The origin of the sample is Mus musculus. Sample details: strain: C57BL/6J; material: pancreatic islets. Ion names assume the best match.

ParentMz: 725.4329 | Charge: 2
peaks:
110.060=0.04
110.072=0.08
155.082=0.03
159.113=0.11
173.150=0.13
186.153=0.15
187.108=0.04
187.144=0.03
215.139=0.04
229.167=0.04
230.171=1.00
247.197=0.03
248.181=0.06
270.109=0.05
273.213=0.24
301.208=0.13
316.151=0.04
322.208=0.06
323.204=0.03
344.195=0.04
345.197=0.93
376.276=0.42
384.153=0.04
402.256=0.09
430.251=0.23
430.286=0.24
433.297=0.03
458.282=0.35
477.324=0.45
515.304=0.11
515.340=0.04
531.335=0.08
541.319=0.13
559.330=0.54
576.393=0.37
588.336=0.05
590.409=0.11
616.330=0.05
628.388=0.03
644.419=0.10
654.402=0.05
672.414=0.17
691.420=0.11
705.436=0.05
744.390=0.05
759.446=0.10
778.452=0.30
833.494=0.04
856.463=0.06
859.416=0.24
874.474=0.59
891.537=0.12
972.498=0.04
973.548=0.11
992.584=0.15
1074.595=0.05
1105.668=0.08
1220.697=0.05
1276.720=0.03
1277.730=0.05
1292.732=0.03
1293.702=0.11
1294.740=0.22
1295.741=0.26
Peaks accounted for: 187.14 [int(IT-CO)]; 215.14 [int(IT)]; 230.17 [tag ion]; 316.15 [int(ISN[+0.9840])]; 345.20 [b1]; 376.28 [y1]; 430.29 [a2]; 458.28 [b2]; 477.32 [y2]; 531.34 [a3]; 541.32 [b3-H2O]; 559.33 [b3]; 576.39 [y3]; 644.42 [a4]; 654.40 [b4-H2O]; 672.41 [b4]; 691.42 [y4]; 759.45 [b5]; 778.45 [y5]; 856.46 [b6-H2O]; 874.47 [b6]; 891.54 [y6]; 973.55 [b7]; 992.58 [y7]; 1074.60 [b8]; 1105.67 [y8]
Plausible peptides:
- [+229.1629]-N[+0.9840]ITISN[+0.9840]VTK[+229.1629], 0.99
Modified residues: a TMT 6/10/11-plex tag on the N-terminus, deamidation on N1, deamidation on N6 and a TMT 6/10/11-plex tag on K9 | Molecular formula: C58[13C]8H114N12[15N]2O21 | Mass error: +1.4 ppm | Matched intensity: 67% | Backbone bonds with an ion: 8 of 8 | Organism: Mus musculus | Observed mass: 1448.851 Da | Stretches of unproven order: none